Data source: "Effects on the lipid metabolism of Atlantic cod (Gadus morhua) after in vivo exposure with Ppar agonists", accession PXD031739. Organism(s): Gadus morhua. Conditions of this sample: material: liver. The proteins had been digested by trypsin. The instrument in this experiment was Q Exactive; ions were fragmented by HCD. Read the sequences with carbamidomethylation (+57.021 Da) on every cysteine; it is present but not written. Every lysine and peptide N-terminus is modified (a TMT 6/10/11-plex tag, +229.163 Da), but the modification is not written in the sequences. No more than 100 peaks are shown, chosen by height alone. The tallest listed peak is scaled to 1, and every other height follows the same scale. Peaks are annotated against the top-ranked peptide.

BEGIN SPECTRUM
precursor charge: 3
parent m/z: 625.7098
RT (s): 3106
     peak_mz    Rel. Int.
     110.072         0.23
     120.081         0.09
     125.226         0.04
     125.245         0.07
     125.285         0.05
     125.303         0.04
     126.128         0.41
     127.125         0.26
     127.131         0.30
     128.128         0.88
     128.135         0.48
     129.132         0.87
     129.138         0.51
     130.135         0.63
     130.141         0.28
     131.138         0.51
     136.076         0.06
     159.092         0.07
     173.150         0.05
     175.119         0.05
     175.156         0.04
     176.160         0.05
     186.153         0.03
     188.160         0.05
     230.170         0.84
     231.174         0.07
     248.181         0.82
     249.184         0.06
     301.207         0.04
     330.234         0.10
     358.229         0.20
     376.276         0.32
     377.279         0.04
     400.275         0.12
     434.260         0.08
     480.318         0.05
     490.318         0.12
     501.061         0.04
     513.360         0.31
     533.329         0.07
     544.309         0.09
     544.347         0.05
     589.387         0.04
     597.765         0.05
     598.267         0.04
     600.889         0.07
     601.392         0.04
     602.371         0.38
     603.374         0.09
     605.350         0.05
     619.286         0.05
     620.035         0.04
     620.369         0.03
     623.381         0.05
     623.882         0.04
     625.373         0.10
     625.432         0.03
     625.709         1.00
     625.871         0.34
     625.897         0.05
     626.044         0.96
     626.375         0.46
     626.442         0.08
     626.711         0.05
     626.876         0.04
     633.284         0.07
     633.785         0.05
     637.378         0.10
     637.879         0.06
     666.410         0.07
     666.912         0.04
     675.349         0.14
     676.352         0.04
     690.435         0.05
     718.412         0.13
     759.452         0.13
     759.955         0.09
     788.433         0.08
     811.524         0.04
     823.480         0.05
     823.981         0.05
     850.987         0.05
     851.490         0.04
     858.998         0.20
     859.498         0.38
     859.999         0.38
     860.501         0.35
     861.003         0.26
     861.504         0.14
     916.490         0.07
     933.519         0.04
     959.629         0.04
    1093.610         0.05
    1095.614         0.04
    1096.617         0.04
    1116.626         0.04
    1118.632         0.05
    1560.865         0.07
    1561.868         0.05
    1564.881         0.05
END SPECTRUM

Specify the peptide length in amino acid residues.
Length: 9 residues.

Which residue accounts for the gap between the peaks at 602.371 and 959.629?
Here the gap is 357.258, a match for lysine (K) with a TMT 6/10/11-plex tag with its residue mass of 357.258.

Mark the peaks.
{"376.276": "y1 +K", "602.371": "y3 +PE", "959.629": "y4 +K", "480.318": "y4++", "544.347": "y5++ +Q", "600.889": "y6++ +I", "666.410": "y7++ +M", "759.452": "y8++ +W", "358.229": "b1 +Q", "544.309": "b2 +W", "675.349": "b3 +M", "788.433": "b4 +I", "916.490": "b5 +Q", "637.378": "b6++ +K", "330.234": "a1", "620.035": "prec-NH3+++", "625.709": "prec+++", "159.092": "immonium W", "230.170": "tag ion", "126.128": "tag reporter", "127.125": "tag reporter", "127.131": "tag reporter", "128.128": "tag reporter", "128.135": "tag reporter", "129.132": "tag reporter", "129.138": "tag reporter", "130.135": "tag reporter", "130.141": "tag reporter", "131.138": "tag reporter", "231.174": "tag ion isotope", "377.279": "y1 isotope", "601.392": "y6++ isotope", "603.374": "y3 isotope", "620.369": "prec-NH3+++ isotope", "626.044": "prec+++ isotope", "626.375": "prec+++ 2nd isotope", "626.711": "prec+++ 3rd isotope", "637.879": "b6++ isotope", "666.912": "y7++ isotope", "676.352": "b3 isotope", "759.955": "y8++ isotope"}

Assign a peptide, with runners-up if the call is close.
QWMIQKPEK (prob. 99%)

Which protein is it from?
adenosine kinase (ADK, A0A8C5FRT5), residues 109 to 117.